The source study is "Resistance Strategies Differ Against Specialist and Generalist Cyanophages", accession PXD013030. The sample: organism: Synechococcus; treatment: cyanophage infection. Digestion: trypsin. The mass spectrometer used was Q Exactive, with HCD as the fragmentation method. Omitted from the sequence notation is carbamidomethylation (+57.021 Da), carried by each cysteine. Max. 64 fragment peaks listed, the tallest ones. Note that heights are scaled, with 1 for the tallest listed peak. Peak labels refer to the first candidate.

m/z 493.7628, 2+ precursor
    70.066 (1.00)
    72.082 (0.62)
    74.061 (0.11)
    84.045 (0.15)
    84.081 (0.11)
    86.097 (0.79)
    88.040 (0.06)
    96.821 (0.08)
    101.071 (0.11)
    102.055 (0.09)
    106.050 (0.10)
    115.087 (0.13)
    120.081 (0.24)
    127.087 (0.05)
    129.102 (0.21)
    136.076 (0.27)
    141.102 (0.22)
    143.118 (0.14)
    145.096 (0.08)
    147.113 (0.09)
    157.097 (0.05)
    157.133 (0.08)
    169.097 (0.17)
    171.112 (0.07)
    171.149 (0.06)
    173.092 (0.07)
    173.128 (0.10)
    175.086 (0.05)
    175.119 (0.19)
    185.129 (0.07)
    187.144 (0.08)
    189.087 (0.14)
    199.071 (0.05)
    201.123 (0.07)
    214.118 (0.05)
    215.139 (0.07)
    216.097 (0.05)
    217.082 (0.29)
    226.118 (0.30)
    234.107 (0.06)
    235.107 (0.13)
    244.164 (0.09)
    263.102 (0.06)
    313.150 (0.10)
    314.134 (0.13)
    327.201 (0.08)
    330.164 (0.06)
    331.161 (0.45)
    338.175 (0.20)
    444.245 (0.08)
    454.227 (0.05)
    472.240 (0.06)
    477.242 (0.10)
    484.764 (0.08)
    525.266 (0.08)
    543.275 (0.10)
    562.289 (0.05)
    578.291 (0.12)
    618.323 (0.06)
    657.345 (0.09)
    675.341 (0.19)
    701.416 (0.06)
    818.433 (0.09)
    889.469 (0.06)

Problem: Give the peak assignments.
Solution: [(106.050, "y(1)"), (234.107, "y(2)"), (331.161, "y(3)"), (444.245, "y(4)"), (217.082, "b(2)"), (330.164, "b(3)"), (472.240, "b(5)"), (543.275, "b(6)"), (88.040, "y(1)-H2O"), (216.097, "y(2)-H2O"), (313.150, "y(3)-H2O"), (314.134, "y(3)-NH3"), (199.071, "b(2)-H2O"), (454.227, "b(5)-H2O"), (525.266, "b(6)-H2O"), (189.087, "a(2)"), (157.133, "internal-LA-CO"), (185.129, "internal-LA"), (214.118, "internal-AAA"), (226.118, "internal-PQ"), (327.201, "internal-LAAA"), (70.066, "imm P"), (84.045, "imm E-H2O"), (86.097, "imm L/I"), (101.071, "imm Q"), (102.055, "imm E")]

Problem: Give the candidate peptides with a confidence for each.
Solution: SELAAALPQS
How sure: 0.99

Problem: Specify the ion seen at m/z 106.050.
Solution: At m/z 106.050: y(1), corresponding to the last residue (S), charge 1+.